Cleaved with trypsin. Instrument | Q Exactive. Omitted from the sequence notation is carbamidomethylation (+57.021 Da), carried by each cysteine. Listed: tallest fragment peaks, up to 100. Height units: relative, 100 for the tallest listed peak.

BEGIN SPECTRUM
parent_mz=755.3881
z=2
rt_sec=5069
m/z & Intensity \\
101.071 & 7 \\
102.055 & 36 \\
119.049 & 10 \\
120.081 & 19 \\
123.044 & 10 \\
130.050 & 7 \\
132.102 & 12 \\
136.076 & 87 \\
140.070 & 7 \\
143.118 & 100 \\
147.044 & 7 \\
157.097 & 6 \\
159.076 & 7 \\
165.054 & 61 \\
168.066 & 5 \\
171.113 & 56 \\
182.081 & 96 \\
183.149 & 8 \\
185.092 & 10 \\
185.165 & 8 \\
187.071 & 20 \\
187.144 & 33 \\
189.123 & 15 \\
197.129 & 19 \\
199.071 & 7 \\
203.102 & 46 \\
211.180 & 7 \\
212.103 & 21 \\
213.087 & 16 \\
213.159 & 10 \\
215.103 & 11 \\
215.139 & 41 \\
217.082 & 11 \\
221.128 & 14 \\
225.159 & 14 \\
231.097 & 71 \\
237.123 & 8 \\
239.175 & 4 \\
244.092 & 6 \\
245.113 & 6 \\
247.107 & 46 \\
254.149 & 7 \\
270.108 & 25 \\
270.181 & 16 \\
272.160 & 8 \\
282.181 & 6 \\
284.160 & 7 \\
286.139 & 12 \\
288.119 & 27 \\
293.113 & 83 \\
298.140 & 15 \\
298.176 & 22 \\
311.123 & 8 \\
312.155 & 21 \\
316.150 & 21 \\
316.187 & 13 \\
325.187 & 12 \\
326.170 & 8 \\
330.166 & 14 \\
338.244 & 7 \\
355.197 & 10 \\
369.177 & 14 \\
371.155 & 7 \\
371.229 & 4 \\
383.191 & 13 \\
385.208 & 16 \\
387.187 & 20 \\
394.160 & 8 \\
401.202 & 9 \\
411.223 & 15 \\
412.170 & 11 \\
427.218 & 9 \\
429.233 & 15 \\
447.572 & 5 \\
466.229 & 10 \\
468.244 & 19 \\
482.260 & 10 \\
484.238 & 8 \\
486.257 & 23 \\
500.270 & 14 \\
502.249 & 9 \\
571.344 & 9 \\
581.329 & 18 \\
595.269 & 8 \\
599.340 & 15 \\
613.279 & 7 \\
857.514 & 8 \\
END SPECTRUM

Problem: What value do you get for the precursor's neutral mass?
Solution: 1508.762 Da, found by subtracting 1.00728 from the m/z and multiplying the difference by 2.

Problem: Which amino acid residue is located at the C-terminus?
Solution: Tyrosine, i.e. Y.

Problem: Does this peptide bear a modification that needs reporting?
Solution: No reportable modification.

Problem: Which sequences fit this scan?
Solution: GIVDTLVGETLTEY
Chance of being right: 99%
Alternative assignments: none

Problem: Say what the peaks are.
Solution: 143.118 a2 | 182.081 y1 | 136.076 immonium Y | 293.113 y2-H2O | 171.113 b2 | 102.055 immonium E | 288.119 internal-GET | 270.108 internal-GET-H2O | 486.257 b5 | 298.176 internal-TLT-H2O | 316.150 internal-VDT | 312.155 internal-DTL-H2O | 387.187 internal-VGET | 468.244 b5-H2O | 581.329 b6-H2O | 270.181 b3 | 385.208 b4 | 599.340 b6 | 298.140 internal-VDT-H2O | 429.233 internal-IVDT | 330.166 internal-DTL | 316.187 internal-TLT | 286.139 internal-VGE | 412.170 y3 | 571.344 a6 | 401.202 internal-GETL | 394.160 y3-H2O | 311.123 y2 | 371.229 internal-TLVG